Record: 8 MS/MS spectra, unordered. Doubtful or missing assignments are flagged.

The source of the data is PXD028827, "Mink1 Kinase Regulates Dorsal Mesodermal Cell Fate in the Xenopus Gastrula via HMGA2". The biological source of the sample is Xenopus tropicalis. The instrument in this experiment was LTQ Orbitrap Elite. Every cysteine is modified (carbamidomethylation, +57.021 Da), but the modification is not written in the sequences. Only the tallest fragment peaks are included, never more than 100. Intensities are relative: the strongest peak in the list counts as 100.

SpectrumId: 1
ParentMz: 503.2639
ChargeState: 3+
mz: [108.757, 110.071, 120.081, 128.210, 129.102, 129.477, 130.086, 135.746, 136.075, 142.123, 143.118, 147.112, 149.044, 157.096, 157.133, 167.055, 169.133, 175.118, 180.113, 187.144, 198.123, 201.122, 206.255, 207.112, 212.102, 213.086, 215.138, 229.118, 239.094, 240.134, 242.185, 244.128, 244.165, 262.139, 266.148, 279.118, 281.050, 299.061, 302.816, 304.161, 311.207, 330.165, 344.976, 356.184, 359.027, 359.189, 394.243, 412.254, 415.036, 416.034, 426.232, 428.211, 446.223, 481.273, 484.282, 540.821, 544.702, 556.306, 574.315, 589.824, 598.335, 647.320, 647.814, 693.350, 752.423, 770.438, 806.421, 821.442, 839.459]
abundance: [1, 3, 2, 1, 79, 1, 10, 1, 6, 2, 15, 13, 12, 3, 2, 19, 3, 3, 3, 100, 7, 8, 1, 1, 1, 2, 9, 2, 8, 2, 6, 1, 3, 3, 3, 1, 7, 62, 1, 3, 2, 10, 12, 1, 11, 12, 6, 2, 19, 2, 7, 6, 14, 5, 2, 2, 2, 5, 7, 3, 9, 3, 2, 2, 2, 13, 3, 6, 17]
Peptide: TLDLKS(ph)PVKSPDK
Estimated probability: 99%
Annotation: y1-H2O (129.102) | y1-NH3 (130.086) | y1 (147.112) | a2 (187.144) | int LD-CO (201.122) | int PD (213.086) | b2 (215.138) | int LD (229.118) | int LK (242.185) | y2-H2O (244.128) | y2 (262.139) | b3 (330.165) | y3 (359.189) | int PVKS (412.254) | y4-H2O (428.211) | y4 (446.223) | y9-H3PO4++ (484.282) | y10-H3PO4++ (540.821) | y5-H2O (556.306) | y5 (574.315) | y11-H3PO4++ (598.335) | y11++ (647.320) | y11++ iso1 (647.814) | y7-H2O (752.423) | y7 (770.438) | y8-H3PO4 (839.459)

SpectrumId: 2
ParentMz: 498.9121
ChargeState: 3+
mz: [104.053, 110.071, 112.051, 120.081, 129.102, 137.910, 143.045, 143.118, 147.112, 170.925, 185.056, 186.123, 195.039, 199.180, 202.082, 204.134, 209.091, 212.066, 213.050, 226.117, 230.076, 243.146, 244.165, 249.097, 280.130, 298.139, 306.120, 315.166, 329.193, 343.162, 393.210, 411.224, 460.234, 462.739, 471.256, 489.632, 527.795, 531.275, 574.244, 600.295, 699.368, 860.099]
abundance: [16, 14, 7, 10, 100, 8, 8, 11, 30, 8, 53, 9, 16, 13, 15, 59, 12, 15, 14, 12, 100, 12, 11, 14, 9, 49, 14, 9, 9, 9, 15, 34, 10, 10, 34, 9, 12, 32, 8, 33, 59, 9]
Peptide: DNLLNKVS(ph)PTEGK
Estimated probability: 99%
Annotation: y1-H2O (129.102) | y1 (147.112) | y2-H2O (186.123) | a2 (202.082) | y2 (204.134) | b2-H2O (212.066) | b2-NH3 (213.050) | b2 (230.076) | int NK (243.146) | a3 (315.166) | b3 (343.162) | y9-H3PO4++ (471.256) | y10-H3PO4++ (527.795) | y5 (531.275) | y6-H3PO4 (600.295) | y7-H3PO4 (699.368)

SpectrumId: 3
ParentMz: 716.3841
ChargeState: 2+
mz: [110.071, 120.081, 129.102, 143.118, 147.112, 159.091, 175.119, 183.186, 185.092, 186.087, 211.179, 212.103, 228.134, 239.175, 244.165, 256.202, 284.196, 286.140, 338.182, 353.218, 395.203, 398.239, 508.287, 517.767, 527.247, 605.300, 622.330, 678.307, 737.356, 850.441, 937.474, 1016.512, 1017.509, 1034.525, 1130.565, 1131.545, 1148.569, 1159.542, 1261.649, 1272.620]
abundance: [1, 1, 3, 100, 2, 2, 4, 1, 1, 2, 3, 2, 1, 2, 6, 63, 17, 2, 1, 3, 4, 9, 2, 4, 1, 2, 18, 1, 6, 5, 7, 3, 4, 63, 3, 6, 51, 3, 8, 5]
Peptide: unassigned

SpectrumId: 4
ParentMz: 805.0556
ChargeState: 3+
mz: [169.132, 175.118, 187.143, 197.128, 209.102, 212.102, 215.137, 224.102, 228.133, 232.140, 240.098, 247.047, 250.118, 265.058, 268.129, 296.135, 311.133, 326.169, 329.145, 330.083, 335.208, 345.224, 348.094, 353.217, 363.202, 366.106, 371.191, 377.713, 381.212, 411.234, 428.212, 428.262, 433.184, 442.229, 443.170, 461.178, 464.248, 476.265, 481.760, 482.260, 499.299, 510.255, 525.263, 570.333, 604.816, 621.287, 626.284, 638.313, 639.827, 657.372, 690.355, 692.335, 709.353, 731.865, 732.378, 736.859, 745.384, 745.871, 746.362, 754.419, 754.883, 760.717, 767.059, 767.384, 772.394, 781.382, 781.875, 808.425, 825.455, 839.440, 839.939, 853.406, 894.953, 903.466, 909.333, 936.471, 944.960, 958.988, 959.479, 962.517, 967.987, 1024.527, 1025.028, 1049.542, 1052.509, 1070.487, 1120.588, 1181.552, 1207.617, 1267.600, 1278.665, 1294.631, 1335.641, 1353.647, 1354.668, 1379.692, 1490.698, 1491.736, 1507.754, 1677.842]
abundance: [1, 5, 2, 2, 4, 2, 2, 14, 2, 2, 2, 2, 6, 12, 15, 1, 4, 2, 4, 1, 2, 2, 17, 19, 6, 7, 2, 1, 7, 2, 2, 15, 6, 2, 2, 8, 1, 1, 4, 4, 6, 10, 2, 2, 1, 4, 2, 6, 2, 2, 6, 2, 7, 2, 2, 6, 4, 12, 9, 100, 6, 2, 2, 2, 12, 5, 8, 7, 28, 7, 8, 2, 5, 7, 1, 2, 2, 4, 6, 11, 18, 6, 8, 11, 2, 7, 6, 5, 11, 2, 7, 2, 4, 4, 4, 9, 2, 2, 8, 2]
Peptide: S(ph)PTIEQAVQTASASHAPSAAPVGR
Estimated probability: 98%
Annotation: int PV-CO (169.132) | y1 (175.118) | int TI-CO (187.143) | int PV (197.128) | int HA (209.102) | int TI (215.137) | int VQ (228.133) | y2 (232.140) | b2-H2O (247.047) | b2 (265.058) | b3-H3PO4 (268.129) | int ASH (296.135) | int EQA-H2O (311.133) | int EQA (329.145) | b3-H2O (348.094) | b3 (366.106) | int IEQ (371.191) | y8++ (377.713) | b4-H3PO4 (381.212) | y4-NH3 (411.234) | int EQAV (428.212) | y4 (428.262) | int IEQA (442.229) | b4-H2O (461.178) | y10++ (481.760) | y10++ iso1 (482.260) | y5 (499.299) | b5-H3PO4 (510.255) | y6 (570.333) | b6-H3PO4 (638.313) | y14++ (639.827) | y7 (657.372) | y15++ (690.355) | b7-H3PO4 (709.353) | y16-H2O++ (745.384) | b15-H3PO4++ (745.871) | b15-H3PO4++ iso1 (746.362) | y8 (754.419) | prec-H3PO4+++ (772.394) | b16-H3PO4++ (781.382) | b16-H3PO4++ iso1 (781.875) | b8-H3PO4 (808.425) | y9 (825.455) | y18++ (839.440) | y18++ iso1 (839.939) | y19-NH3++ (894.953) | y19++ (903.466) | b9-H3PO4 (936.471) | y20-H2O++ (958.988) | y20-NH3++ (959.479) | y10 (962.517) | y20++ (967.987) | y21++ (1024.527) | y21++ iso1 (1025.028) | y11 (1049.542) | y12 (1120.588) | y13 (1207.617) | y14 (1278.665) | b14-H3PO4 (1353.647) | b14-H3PO4 iso1 (1354.668) | y15 (1379.692) | b15-H3PO4 (1490.698) | y16 (1507.754) | y18 (1677.842)

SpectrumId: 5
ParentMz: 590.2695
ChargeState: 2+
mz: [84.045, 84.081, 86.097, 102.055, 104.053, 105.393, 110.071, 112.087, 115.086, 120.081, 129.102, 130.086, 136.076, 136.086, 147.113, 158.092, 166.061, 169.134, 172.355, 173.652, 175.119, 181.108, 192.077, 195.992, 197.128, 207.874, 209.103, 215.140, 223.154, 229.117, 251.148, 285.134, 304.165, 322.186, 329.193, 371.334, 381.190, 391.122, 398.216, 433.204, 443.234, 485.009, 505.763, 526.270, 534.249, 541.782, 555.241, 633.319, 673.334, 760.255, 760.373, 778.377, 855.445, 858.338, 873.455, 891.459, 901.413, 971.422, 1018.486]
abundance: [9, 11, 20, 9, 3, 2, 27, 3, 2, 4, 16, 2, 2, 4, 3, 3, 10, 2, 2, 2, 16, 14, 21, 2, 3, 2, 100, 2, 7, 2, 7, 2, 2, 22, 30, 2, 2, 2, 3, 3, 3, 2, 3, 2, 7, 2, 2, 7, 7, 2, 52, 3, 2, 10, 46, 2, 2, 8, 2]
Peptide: AHISFQS(ph)PGR
Estimated probability: 99%
Annotation: imm. Q-NH3 (84.045) | imm. L/I (86.097) | imm. H (110.071) | imm. R-NH3 (112.087) | imm. F (120.081) | y1-NH3 (158.092) | y1 (175.119) | a2 (181.108) | b2 (209.103) | int HI-CO (223.154) | int HI (251.148) | b3 (322.186) | y3 (329.193) | y4-H3PO4 (398.216) | y9-H3PO4++ (505.763) | y5-H3PO4 (526.270) | y6-H3PO4 (673.334) | y7-H3PO4 (760.373) | y8-H3PO4 (873.455)

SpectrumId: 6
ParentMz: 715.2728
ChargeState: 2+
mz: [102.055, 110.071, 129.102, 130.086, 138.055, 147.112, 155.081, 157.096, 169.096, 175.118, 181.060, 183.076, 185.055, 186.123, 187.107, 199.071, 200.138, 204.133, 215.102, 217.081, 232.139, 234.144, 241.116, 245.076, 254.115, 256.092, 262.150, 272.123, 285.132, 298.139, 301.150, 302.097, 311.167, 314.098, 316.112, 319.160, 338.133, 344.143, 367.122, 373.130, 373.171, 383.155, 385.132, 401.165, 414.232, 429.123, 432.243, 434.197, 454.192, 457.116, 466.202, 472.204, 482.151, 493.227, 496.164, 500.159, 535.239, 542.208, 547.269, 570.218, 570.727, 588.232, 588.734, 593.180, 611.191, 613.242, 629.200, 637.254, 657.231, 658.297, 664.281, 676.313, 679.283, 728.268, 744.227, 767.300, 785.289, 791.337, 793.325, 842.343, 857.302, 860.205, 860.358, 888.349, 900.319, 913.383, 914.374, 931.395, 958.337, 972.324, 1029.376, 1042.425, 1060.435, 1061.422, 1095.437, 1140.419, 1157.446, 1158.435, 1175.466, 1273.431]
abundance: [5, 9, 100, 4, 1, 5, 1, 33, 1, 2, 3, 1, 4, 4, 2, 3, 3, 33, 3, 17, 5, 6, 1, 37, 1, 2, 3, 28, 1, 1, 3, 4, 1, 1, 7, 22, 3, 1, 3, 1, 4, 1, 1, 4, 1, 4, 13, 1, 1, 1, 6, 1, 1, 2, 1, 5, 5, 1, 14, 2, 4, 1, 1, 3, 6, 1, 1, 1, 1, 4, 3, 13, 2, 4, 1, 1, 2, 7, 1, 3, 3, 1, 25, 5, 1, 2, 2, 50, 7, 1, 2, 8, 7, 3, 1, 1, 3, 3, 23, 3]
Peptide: GVDEAS(ph)DEDLDGK
Estimated probability: 99%
Annotation: imm. E (102.055) | a2 (129.102) | y1-NH3 (130.086) | y1 (147.112) | b2 (157.096) | y2-H2O (186.123) | y2-NH3 (187.107) | y2 (204.133) | int VD (215.102) | int DE-CO (217.081) | int DE (245.076) | b3-H2O (254.115) | b3 (272.123) | y3-H2O (301.150) | int DEA (316.112) | y3 (319.160) | int VDE (344.143) | a4 (373.171) | b4-H2O (383.155) | b4 (401.165) | y4-H2O (414.232) | y4 (432.243) | b5-H2O (454.192) | y9-H3PO4++ (466.202) | b5 (472.204) | y5 (547.269) | y11-H3PO4++ (588.232) | y11-H3PO4++ iso1 (588.734) | y6-H2O (658.297) | y6 (676.313) | b8-H3PO4 (785.289) | y7 (791.337) | y8-H3PO4 (860.358) | b9-H3PO4 (900.319) | y9-H3PO4 (931.395) | y8 (958.337) | y9 (1029.376) | y10-H3PO4 (1060.435) | y10-H3PO4 iso1 (1061.422) | y11-H3PO4 (1175.466) | y11 (1273.431)

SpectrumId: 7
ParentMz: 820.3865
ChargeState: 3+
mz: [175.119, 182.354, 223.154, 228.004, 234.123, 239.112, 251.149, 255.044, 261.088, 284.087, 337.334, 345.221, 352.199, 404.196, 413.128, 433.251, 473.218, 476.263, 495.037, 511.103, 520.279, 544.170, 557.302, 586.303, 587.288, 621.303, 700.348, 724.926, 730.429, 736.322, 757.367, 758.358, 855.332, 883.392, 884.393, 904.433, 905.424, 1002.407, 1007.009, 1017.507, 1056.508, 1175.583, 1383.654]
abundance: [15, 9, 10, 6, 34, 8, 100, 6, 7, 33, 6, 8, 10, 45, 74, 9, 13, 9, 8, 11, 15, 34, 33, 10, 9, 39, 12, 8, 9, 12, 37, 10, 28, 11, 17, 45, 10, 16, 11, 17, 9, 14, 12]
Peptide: IHTVS(ph)PLKTEGTLFGNLS(ph)PCK
Estimated probability: 90%
Annotation: a2 (223.154) | int HT (239.112) | b2 (251.149) | b3 (352.199) | y3 (404.196) | b4-H2O (433.251) | y4-H3PO4 (473.218) | b5-H3PO4 (520.279) | y5-H3PO4 (586.303) | y6-H3PO4 (700.348) | b7-H3PO4 (730.429) | y7-H3PO4 (757.367) | y7-H3PO4 iso1 (758.358) | y7 (855.332) | y8-H3PO4 (904.433) | y8-H3PO4 iso1 (905.424) | y8 (1002.407) | y9-H3PO4 (1017.507) | y11-H3PO4 (1175.583)

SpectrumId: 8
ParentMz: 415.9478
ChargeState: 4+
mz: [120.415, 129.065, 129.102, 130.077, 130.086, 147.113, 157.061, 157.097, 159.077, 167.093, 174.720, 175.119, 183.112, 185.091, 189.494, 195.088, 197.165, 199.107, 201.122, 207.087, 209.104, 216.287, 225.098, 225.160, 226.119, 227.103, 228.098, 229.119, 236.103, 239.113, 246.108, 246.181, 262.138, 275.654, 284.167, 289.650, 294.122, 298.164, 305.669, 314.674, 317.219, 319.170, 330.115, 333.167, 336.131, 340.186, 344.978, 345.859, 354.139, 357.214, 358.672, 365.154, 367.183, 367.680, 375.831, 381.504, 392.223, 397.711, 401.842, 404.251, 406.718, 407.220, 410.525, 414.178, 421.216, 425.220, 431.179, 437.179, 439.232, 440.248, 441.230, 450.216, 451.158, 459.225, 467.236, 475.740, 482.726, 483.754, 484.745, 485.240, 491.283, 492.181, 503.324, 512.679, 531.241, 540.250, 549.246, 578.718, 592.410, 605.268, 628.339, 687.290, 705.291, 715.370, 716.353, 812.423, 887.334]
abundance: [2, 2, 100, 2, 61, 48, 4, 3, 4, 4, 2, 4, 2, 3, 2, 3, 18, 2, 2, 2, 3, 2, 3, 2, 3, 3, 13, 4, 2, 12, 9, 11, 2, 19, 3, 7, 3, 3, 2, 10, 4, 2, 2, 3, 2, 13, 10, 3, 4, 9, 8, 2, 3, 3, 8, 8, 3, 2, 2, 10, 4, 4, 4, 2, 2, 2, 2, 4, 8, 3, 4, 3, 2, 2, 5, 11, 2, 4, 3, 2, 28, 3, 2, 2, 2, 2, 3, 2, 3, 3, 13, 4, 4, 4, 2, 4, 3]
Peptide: KIDTHSS(ph)PSHSSAVK
Estimated probability: 80%
Not ruled out: KIDTHS(ph)SPSHSSAVK (prob. 15%)
Annotation for the leading candidate: y1-H2O (129.102) | y1-NH3 (130.086) | y1 (147.113) | b2-NH3 (225.160) | int SSA-H2O (228.098) | int SSA (246.108) | y2 (246.181) | b5-NH3++ (289.650) | b5++ (298.164) | y6-H2O++ (305.669) | y6++ (314.674) | y3 (317.219) | b6-NH3++ (333.167) | int DTH-H2O (336.131) | b3-NH3 (340.186) | int DTH (354.139) | b3 (357.214) | y8-H2O++ (397.711) | y11+++ (401.842) | y4 (404.251) | y8++ (406.718) | y8++ iso1 (407.220) | b4-H2O (440.248) | b4-NH3 (441.230) | y10-H3PO4++ (484.745) | y10-H3PO4++ iso1 (485.240) | y5 (491.283) | y6 (628.339) | y7 (715.370) | y8 (812.423)